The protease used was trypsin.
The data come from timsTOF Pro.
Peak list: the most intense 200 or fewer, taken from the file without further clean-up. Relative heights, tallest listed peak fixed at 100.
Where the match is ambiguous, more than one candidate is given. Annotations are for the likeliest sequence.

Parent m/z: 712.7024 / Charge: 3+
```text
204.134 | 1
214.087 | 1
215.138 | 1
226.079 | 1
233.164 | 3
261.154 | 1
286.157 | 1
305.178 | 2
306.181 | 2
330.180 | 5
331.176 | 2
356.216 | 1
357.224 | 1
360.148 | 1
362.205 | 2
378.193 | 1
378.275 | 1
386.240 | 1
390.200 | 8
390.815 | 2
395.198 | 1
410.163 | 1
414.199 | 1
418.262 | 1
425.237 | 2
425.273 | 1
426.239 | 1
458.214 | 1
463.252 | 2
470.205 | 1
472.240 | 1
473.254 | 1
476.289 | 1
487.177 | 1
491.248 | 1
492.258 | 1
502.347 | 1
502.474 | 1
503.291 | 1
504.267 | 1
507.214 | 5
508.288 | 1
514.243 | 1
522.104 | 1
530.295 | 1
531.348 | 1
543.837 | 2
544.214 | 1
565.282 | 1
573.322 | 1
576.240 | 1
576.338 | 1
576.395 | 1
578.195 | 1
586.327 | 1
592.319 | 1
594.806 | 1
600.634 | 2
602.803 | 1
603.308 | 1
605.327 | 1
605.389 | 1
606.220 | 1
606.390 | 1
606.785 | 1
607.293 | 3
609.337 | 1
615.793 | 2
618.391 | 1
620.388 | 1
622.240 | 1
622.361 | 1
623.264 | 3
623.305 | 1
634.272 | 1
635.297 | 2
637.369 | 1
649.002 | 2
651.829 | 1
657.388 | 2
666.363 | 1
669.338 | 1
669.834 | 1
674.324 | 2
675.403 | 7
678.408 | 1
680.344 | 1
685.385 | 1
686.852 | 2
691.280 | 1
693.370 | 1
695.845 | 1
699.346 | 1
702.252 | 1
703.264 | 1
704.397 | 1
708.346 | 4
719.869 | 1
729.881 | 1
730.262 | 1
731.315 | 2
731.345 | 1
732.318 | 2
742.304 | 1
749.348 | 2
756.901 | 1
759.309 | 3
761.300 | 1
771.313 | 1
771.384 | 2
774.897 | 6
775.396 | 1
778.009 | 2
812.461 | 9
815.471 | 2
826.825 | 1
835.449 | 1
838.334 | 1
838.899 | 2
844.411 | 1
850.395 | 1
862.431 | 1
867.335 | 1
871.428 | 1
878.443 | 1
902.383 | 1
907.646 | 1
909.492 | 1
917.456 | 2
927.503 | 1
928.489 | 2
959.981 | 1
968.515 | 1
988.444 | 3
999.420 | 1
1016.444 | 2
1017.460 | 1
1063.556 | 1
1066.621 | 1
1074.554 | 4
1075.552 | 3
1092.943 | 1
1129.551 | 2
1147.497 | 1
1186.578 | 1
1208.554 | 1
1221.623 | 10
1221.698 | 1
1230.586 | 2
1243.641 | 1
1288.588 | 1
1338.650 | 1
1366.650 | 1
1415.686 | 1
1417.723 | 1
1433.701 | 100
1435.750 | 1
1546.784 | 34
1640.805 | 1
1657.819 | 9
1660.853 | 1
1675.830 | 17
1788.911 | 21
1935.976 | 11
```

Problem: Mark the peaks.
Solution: 204.134 is y2, 215.138 is internal-IT, 305.178 is y3, 330.180 is b3-H2O, 356.216 is internal-LEL, 362.205 is internal-TFL, 390.200 is internal-FLE, 418.262 is y4, 491.248 is internal-TFLE, 531.348 is y5, 602.803 is y11-NH3^2, 603.308 is y11-NH3^2 13C, 657.388 is y7-H2O, 675.403 is y7, 685.385 is b6-H2O, 708.346 is y13-H2O^2, 759.309 is internal-PDFFDH, 812.461 is y8, 959.981 is y17-NH3^2, 1074.554 is y10, 1075.552 is y10 13C, 1221.623 is y11, 1415.686 is y13-H2O, 1433.701 is y13, 1546.784 is y14, 1657.819 is y15-H2O, 1675.830 is y15, 1788.911 is y16, 1935.976 is y17

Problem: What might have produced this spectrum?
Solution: VTFLELPDFFDHGSLITGK
Reliability: 0.99
Also possible: none in contention

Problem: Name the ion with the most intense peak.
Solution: m/z 1433.701 represents y13, namely the last 13 residues (PDFFDHGSLITGK), charge 1+.

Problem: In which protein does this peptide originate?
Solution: Alpha-2-macroglobulin-like (LOC113067752, A0A6P6MHV2, Carassius auratus), residues 368 to 386.